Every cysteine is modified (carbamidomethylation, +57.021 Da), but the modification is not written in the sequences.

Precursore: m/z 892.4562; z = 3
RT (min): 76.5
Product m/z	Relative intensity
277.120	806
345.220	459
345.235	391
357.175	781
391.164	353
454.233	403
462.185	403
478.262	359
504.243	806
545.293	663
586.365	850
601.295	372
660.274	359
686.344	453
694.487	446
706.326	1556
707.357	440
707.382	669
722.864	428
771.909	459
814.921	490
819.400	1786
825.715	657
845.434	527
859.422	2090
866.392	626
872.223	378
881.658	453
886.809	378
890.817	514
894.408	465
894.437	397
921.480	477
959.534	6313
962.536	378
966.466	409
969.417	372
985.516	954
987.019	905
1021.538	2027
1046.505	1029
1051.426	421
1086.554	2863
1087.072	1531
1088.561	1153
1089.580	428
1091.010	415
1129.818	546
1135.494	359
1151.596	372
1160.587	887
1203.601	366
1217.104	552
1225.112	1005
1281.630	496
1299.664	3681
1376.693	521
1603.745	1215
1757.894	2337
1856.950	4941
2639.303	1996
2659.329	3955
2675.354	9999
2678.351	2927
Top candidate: INEFMALVESKNPNEPEFLQAVR
Confidence: firm, 99%
Elemental formula: C119H187N31O37S | Theoretical neutral mass: 2674.3425 Da | Precursor error: +1.6 ppm | Explained intensity: 51% | Cleavages seen: 12 of 22 | Precursor neutral mass: 2674.347 Da | Order taken from the database: N2-E3, M5-A6, V8-E9, S10-K11, P13-N14, P16-F18, L19-Q20, A21-R23
Annotation: 2675.354 [precursor], 959.534 [y8], 1856.950 [y16], 1299.664 [y11], 1086.554 [y19 2+], 819.400 [b7], 706.326 [b6], 1088.561 [y9], 985.516 [y17 2+], 586.365 [y5], 504.243 [b4], 357.175 [b3], 1376.693 [b12], 1281.630 [y22 2+], 814.921 [y14 2+], 345.220 [y3], 686.344 [int. PEFLQA], 707.357 [y12 2+]

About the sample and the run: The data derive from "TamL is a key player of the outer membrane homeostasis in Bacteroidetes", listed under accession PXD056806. Sample source (organism): Flavobacterium johnsoniae. Recorded for this sample: medium: CYE medium. The digest was prepared with trypsin. The peptides were measured on timsTOF Pro.